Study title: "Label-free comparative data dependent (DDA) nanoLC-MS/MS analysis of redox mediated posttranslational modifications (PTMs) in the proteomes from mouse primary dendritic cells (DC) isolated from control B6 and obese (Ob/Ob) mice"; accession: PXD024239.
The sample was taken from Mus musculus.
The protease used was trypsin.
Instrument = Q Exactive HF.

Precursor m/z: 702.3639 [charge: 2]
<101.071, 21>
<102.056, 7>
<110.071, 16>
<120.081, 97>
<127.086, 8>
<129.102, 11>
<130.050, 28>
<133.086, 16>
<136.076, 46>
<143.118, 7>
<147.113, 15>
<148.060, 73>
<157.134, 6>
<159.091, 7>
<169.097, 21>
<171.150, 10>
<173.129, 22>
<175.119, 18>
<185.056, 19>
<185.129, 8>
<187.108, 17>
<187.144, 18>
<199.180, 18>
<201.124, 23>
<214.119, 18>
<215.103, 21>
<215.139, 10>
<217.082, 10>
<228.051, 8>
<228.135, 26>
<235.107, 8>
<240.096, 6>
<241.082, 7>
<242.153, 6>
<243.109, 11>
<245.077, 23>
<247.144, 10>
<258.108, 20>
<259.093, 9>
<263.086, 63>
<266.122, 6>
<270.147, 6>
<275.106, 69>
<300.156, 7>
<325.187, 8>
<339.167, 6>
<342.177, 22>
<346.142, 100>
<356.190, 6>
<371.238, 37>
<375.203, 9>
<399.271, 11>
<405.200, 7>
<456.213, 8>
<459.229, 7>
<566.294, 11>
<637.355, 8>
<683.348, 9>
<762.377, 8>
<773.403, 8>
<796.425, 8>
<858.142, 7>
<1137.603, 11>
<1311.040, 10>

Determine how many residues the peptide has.
A total of 12 residues.

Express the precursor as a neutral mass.
First m/z − 1.00728, then × 2: 1402.713 Da.

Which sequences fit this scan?
NVQNINLFVVDE [0.99]

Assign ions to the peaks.
101.071 -> immonium Q | 102.056 -> immonium E | 120.081 -> immonium F | 130.050 -> y1-H2O | 148.060 -> y1 | 214.119 -> b2 | 245.077 -> y2-H2O | 263.086 -> y2 | 342.177 -> b3 | 356.190 -> internal QNI | 375.203 -> internal NLF | 456.213 -> b4 | 683.348 -> b6 | 796.425 -> b7

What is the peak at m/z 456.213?
What appears at m/z 456.213 is b4, namely the first 4 residues (NVQN), charge 1+.